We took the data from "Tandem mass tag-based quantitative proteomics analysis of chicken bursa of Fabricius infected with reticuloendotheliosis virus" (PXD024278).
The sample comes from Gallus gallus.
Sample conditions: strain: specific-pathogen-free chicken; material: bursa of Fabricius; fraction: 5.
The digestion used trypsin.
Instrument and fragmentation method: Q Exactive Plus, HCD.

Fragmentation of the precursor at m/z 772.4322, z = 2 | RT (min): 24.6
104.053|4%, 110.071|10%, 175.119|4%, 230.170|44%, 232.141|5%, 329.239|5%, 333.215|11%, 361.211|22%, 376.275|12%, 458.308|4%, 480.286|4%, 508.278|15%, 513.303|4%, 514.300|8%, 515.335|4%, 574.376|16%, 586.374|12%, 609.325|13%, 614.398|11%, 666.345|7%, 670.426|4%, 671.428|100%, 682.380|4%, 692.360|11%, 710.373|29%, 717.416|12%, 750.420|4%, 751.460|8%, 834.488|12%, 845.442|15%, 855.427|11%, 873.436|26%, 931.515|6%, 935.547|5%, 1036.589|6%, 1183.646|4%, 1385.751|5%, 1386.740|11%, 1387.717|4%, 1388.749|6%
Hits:
  (tmt)-MFTTYPPTK(tmt) - very strong, 99%
PTMs: a TMT 6/10/11-plex tag on the N-terminus and a TMT 6/10/11-plex tag on K9
Backbone bonds with an ion: 7 of 8
Observed mass: 1542.850 Da
Fragment matches: imm M at 104.053 | cleaved tag at 230.170 | a1 at 333.215 | b1 at 361.211 | y1 at 376.275 | a2 at 480.286 | b2 at 508.278 | y3 at 574.376 | b3 at 609.325 | y4 at 671.428 | a4 at 682.380 | b4-H2O at 692.360 | b4 at 710.373 | y5 at 834.488 | a5 at 845.442 | b5-H2O at 855.427 | b5 at 873.436 | y7 at 1036.589 | y8 at 1183.646